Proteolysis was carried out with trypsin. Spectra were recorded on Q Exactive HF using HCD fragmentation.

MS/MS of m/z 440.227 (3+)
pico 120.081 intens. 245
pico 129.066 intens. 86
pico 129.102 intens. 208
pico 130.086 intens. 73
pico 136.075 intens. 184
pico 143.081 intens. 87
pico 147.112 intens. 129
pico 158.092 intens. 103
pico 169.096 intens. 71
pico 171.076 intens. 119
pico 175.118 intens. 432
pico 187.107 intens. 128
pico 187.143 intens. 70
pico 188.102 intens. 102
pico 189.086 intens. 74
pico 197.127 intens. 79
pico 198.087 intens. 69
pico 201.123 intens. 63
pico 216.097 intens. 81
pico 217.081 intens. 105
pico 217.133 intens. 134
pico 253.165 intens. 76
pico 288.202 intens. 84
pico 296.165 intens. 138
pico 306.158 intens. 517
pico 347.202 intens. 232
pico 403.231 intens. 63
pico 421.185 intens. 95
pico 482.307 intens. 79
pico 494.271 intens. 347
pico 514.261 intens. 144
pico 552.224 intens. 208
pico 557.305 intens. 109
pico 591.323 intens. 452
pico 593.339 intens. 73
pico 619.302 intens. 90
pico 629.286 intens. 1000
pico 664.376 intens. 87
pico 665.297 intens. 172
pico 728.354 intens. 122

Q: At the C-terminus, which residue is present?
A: Arginine [R].

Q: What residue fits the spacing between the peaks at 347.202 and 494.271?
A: Observed 147.069, residue mass 147.068, matched to phenylalanine (F).

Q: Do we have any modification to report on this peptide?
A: No reportable modification.

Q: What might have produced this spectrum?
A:
  LREDDVPFTAR (99%)

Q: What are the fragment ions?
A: imm(F) (120.081); y1-NH3+ (158.092); y1+ (175.118); internal VP (197.127); b2-NH3+ (253.165); y5++ (296.165); y3+ (347.202); y4+ (494.271); b4+ (514.261); y5+ (591.323); b5+ (629.286); b6+ (728.354)